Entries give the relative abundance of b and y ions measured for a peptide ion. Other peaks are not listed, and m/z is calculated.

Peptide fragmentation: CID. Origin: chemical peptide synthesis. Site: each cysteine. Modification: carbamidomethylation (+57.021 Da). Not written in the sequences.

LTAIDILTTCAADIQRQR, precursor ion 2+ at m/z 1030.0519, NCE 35
1. [286.18,1] b3
2. [303.18,12] y2
3. [399.26,14] b4
4. [459.28,13] y3
5. [514.29,39] b5
6. [587.34,20] y4
7. [609.80,86] y10(2+)
8. [627.37,47] b6
9. [660.33,29] y11(2+)
10. [700.42,682] y5
11. [716.87,29] y12(2+)
12. [740.46,18] b7
13. [773.41,999] y13(2+)
14. [815.45,48] y6
15. [841.50,27] b8
16. [886.49,24] y7
17. [887.47,28] y15(2+)
18. [922.99,15] y16(2+)
19. [942.55,22] b9
20. [943.00,22] b17(2+)
21. [957.52,60] y8
22. [973.51,37] y17(2+)
23. [1102.58,21] b10
24. [1117.55,22] y9
25. [1173.62,9] b11
26. [1218.60,21] y10
27. [1244.66,14] b12
28. [1319.65,32] y11
29. [1359.68,73] b13
30. [1432.73,13] y12
31. [1472.77,5] b14
32. [1545.82,2] y13
33. [1600.83,16] b15
34. [1660.84,9] y14
35. [1756.93,23] b16
36. [1773.93,3] y15
37. [1844.96,2] y16
38. [1884.98,47] b17

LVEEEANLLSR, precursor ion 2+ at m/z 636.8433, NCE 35
1. [213.16,196] b2
2. [262.15,752] y2
3. [337.20,2] y6(2+)
4. [342.20,111] b3
5. [375.24,463] y3
6. [401.72,7] y7(2+)
7. [466.25,11] y8(2+)
8. [471.24,145] b4
9. [488.32,201] y4
10. [530.77,405] y9(2+)
11. [580.30,86] y10(2+)
12. [600.29,239] b5
13. [602.36,434] y5
14. [671.32,191] b6
15. [673.40,529] y6
16. [785.37,96] b7
17. [802.44,375] y7
18. [898.45,192] b8
19. [931.48,413] y8
20. [1011.54,596] b9
21. [1060.53,999] y9
22. [1098.57,118] b10
23. [1159.60,11] y10

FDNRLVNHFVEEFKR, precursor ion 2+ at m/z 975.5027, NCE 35
1. [303.21,18] y2
2. [377.15,15] b3
3. [430.22,8] b7(2+)
4. [450.28,503] y3
5. [498.75,30] b8(2+)
6. [533.25,194] b4
7. [546.29,36] y8(2+)
8. [572.29,96] b9(2+)
9. [579.32,815] y4
10. [603.31,42] y9(2+)
11. [621.82,30] b10(2+)
12. [646.33,77] b5
13. [652.84,17] y10(2+)
14. [686.34,61] b11(2+)
15. [708.37,160] y5
16. [709.38,176] y11(2+)
17. [745.40,150] b6
18. [750.87,100] b12(2+)
19. [787.43,234] y12(2+)
20. [807.44,213] y6
21. [824.40,166] b13(2+)
22. [859.44,251] b7
23. [888.45,299] b14(2+)
24. [901.97,107] y14(2+)
25. [954.50,430] y7
26. [996.50,155] b8
27. [1091.56,484] y8
28. [1143.57,124] b9
29. [1205.61,410] y9
30. [1242.64,167] b10
31. [1304.67,241] y10
32. [1371.68,575] b11
33. [1417.76,438] y11
34. [1500.72,459] b12
35. [1647.79,82] b13
36. [1775.89,999] b14

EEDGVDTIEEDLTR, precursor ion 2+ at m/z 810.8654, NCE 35
1. [259.09,15] b2
2. [276.17,48] y2
3. [374.12,17] b3
4. [389.25,61] y3
5. [431.14,11] b4
6. [504.28,163] y4
7. [530.21,89] b5
8. [546.26,8] y9(2+)
9. [595.80,8] y10(2+)
10. [624.31,15] y11(2+)
11. [633.32,249] y5
12. [645.24,62] b6
13. [681.82,113] y12(2+)
14. [746.28,125] b7
15. [746.34,125] y13(2+)
16. [762.36,889] y6
17. [859.37,106] b8
18. [875.45,343] y7
19. [976.49,305] y8
20. [988.41,61] b9
21. [1091.52,999] y9
22. [1117.45,44] b10
23. [1190.59,48] y10
24. [1232.48,33] b11
25. [1247.61,85] y11
26. [1345.56,30] b12
27. [1362.64,80] y12
28. [1446.61,23] b13
29. [1491.68,2] y13

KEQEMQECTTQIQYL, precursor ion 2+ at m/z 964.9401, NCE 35
1. [295.17,18] y2
2. [386.20,12] b3
3. [423.22,61] y3
4. [452.20,3] b7(2+)
5. [515.25,31] b4
6. [532.21,5] b8(2+)
7. [536.31,39] y4
8. [633.26,10] b10(2+)
9. [646.29,85] b5
10. [664.37,42] y5
11. [697.29,71] b11(2+)
12. [753.83,133] b12(2+)
13. [765.41,45] y6
14. [774.35,120] b6
15. [817.86,410] b13(2+)
16. [866.46,38] y7
17. [899.39,999] b14(2+)
18. [903.39,140] b7
19. [1026.49,63] y8
20. [1063.42,76] b8
21. [1155.54,56] y9
22. [1164.47,77] b9
23. [1265.51,115] b10
24. [1283.59,59] y10
25. [1393.57,160] b11
26. [1414.63,24] y11
27. [1506.66,278] b12
28. [1543.68,5] y12
29. [1634.71,43] b13
30. [1671.74,11] y13

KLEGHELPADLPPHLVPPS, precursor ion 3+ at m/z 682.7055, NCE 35
1. [203.10,14] y2
2. [242.19,1] b2
3. [283.16,3] b5(2+)
4. [300.16,177] y3
5. [325.19,1] y6(2+)
6. [347.68,2] b6(2+)
7. [371.23,1] b3
8. [373.71,1] y7(2+)
9. [399.22,2] y4
10. [404.22,6] b7(2+)
11. [422.24,7] y8(2+)
12. [428.25,1] b4
13. [452.75,3] b8(2+)
14. [478.78,2] y9(2+)
15. [488.27,4] b9(2+)
16. [512.31,5] y5
17. [536.30,2] y10(2+)
18. [545.78,28] b10(2+)
19. [565.31,3] b5
20. [602.32,95] b11(2+)
21. [620.34,14] y12(2+)
22. [649.37,3] y6
23. [650.85,10] b12(2+)
24. [676.88,2] y13(2+)
25. [694.35,2] b6
26. [699.37,1] b13(2+)
27. [741.40,1] y14(2+)
28. [746.42,4] y7
29. [767.90,2] b14(2+)
30. [807.44,24] b7
31. [824.45,21] b15(2+)
32. [838.44,1] y16(2+)
33. [843.47,42] y8
34. [873.98,999] b16(2+)
35. [902.97,3] y17(2+)
36. [904.49,2] b8
37. [922.51,46] b17(2+)
38. [956.56,5] y9
39. [959.51,12] y18(2+)
40. [971.03,3] b18(2+)
41. [975.53,2] b9
42. [1071.58,2] y10
43. [1090.55,11] b10
44. [1142.62,1] y11
45. [1203.64,7] b11
46. [1239.67,2] y12
47. [1300.69,1] b12
48. [1397.74,1] b13
49. [1618.86,1] y15

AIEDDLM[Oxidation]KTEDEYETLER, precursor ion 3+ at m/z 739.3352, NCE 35
1. [304.16,133] y2
2. [314.17,36] b3
3. [324.17,6] y5(2+)
4. [405.70,44] y6(2+)
5. [417.25,165] y3
6. [429.20,28] b4
7. [466.72,14] b8(2+)
8. [470.22,9] y7(2+)
9. [517.25,63] b9(2+)
10. [518.29,607] y4
11. [527.74,53] y8(2+)
12. [544.22,41] b5
13. [581.77,124] b10(2+)
14. [592.26,23] y9(2+)
15. [639.28,269] b11(2+)
16. [642.78,11] y10(2+)
17. [647.34,661] y5
18. [657.31,59] b6
19. [703.80,627] b12(2+)
20. [706.83,128] y11(2+)
21. [780.35,109] y12(2+)
22. [785.33,381] b13(2+)
23. [804.34,96] b7
24. [810.40,513] y6
25. [836.89,56] y13(2+)
26. [849.86,370] b14(2+)
27. [894.40,78] y14(2+)
28. [900.38,168] b15(2+)
29. [932.44,48] b8
30. [939.44,168] y7
31. [951.92,332] y15(2+)
32. [956.92,143] b16(2+)
33. [1016.44,999] y16(2+)
34. [1021.44,144] b17(2+)
35. [1033.49,57] b9
36. [1054.47,324] y8
37. [1162.53,101] b10
38. [1183.51,62] y9
39. [1277.56,32] b11
40. [1284.56,8] y10
41. [1406.60,76] b12
42. [1559.69,1] y12
43. [1569.66,5] b13
44. [1698.71,1] b14
45. [1799.75,1] b15

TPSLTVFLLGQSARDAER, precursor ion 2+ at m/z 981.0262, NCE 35
1. [286.14,6] b3
2. [304.16,19] y2
3. [375.20,415] y3
4. [399.22,24] b4
5. [490.23,98] y4
6. [495.24,12] y9(2+)
7. [500.27,48] b5
8. [599.34,43] b6
9. [608.33,32] y11(2+)
10. [646.33,19] y5
11. [681.86,65] y12(2+)
12. [717.36,49] y6
13. [731.39,57] y13(2+)
14. [736.42,20] b14(2+)
15. [746.41,23] b7
16. [793.93,11] b15(2+)
17. [804.40,45] y7
18. [829.45,36] b16(2+)
19. [838.46,84] y15(2+)
20. [859.49,64] b8
21. [881.98,438] y16(2+)
22. [893.97,17] b17(2+)
23. [930.50,255] y17(2+)
24. [932.45,49] y8
25. [972.58,999] b9
26. [989.48,39] y9
27. [1029.60,16] b10
28. [1102.56,57] y10
29. [1157.66,17] b11
30. [1215.64,42] y11
31. [1244.69,7] b12
32. [1315.73,5] b13
33. [1362.71,45] y12
34. [1461.78,12] y13
35. [1471.83,61] b14
36. [1562.83,9] y14
37. [1586.85,470] b15
38. [1657.89,21] b16
39. [1675.91,6] y15
40. [1762.94,4] y16
41. [1786.93,224] b17

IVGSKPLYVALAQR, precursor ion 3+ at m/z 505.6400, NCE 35
1. [152.09,1] y2(2+)
2. [175.12,16] y1
3. [213.16,103] b2
4. [243.16,19] b5(2+)
5. [244.15,24] y4(2+)
6. [270.18,5] b3
7. [279.67,39] y5(2+)
8. [303.18,87] y2
9. [329.21,43] y6(2+)
10. [348.23,14] b7(2+)
11. [357.21,22] b4
12. [374.21,277] y3
13. [429.76,25] b8(2+)
14. [479.29,170] b9(2+)
15. [485.31,51] b5
16. [487.30,376] y4
17. [514.81,122] b10(2+)
18. [515.81,18] y9(2+)
19. [558.34,208] y5
20. [571.35,248] b11(2+)
21. [582.36,5] b6
22. [606.87,64] b12(2+)
23. [623.37,8] y11(2+)
24. [651.88,999] y12(2+)
25. [657.40,50] y6
26. [695.45,11] b7
27. [701.41,97] y13(2+)
28. [820.47,4] y7
29. [858.51,65] b8
30. [957.58,27] b9
31. [1028.61,31] b10
32. [1030.60,9] y9

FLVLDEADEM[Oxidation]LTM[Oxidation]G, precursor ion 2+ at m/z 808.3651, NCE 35
1. [261.16,184] b2
2. [324.12,445] y3
3. [360.23,328] b3
4. [437.21,255] y4
5. [473.31,212] b4
6. [584.24,426] y5
7. [588.34,311] b5
8. [713.28,389] y6
9. [717.38,490] b6
10. [788.42,799] b7
11. [828.31,488] y7
12. [899.35,598] y8
13. [903.45,463] b8
14. [1028.39,302] y9
15. [1032.49,448] b9
16. [1143.42,612] y10
17. [1179.52,568] b10
18. [1256.50,584] y11
19. [1292.61,999] b11
20. [1355.57,71] y12
21. [1393.66,844] b12

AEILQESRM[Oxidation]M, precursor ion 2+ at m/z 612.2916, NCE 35
1. [201.09,122] b2
2. [297.09,263] y2
3. [314.17,352] b3
4. [335.14,1] y5(2+)
5. [399.17,104] y6(2+)
6. [427.26,213] b4
7. [453.19,203] y3
8. [455.71,75] y7(2+)
9. [464.25,122] b8(2+)
10. [512.25,343] y8(2+)
11. [537.77,999] b9(2+)
12. [540.23,435] y4
13. [555.31,176] b5
14. [576.77,16] y9(2+)
15. [669.27,510] y5
16. [684.36,197] b6
17. [771.39,86] b7
18. [797.33,590] y6
19. [910.41,366] y7
20. [927.49,509] b8
21. [1023.50,90] y8
22. [1074.52,53] b9
23. [1152.54,1] y9

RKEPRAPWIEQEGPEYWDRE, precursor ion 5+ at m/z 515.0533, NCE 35
1. [148.06,11] y1
2. [171.10,7] b4(3+)
3. [207.63,2] b3(2+)
4. [210.10,2] y3(2+)
5. [223.14,4] b5(3+)
6. [246.82,5] b6(3+)
7. [256.15,6] b4(2+)
8. [285.20,16] b2
9. [303.14,447] y4(2+)
10. [304.16,117] y2
11. [334.20,10] b5(2+)
12. [341.19,72] b8(3+)
13. [369.72,383] b6(2+)
14. [378.89,300] b9(3+)
15. [384.67,645] y5(2+)
16. [414.25,43] b3
17. [418.25,20] b7(2+)
18. [419.19,654] y3
19. [421.90,916] b10(3+)
20. [449.19,25] y6(2+)
21. [464.59,509] b11(3+)
22. [497.72,334] y7(2+)
23. [507.60,145] b12(3+)
24. [511.29,1] b8(2+)
25. [511.30,1] b4
26. [526.61,999] b13(3+)
27. [558.96,115] b14(3+)
28. [567.83,290] b9(2+)
29. [590.75,119] y9(2+)
30. [605.27,995] y4
31. [632.35,289] b10(2+)
32. [654.78,433] y10(2+)
33. [667.40,16] b5
34. [687.65,31] y16(3+)
35. [696.38,102] b11(2+)
36. [718.36,18] b17(3+)
37. [719.30,181] y11(2+)
38. [738.44,10] b6
39. [756.70,4] b18(3+)
40. [760.90,68] b12(2+)
41. [763.02,7] y18(3+)
42. [768.33,385] y5
43. [775.84,4] y12(2+)
44. [789.41,113] b13(2+)
45. [835.49,2] b7
46. [837.94,3] b14(2+)
47. [897.37,25] y6
48. [902.46,104] b15(2+)
49. [917.41,3] y14(2+)
50. [983.99,1] b16(2+)
51. [994.43,9] y7
52. [1051.45,6] y8
53. [1180.49,2] y9